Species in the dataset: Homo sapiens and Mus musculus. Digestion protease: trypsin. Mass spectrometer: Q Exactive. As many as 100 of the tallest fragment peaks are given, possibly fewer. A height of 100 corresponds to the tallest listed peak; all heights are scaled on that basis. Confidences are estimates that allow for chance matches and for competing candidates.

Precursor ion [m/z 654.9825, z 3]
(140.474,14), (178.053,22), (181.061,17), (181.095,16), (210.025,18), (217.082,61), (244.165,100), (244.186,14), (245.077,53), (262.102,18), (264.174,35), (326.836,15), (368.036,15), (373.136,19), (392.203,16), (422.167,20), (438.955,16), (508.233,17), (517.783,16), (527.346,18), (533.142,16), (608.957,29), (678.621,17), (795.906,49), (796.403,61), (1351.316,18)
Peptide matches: {"DEQPSGSVETGFEDKIPK": 0.60}
Fragment assignments: {"217.082": "a2", "244.165": "y2", "245.077": "b2", "373.136": "b3", "517.783": "y9++", "795.906": "y15++", "796.403": "y15++ isotope"}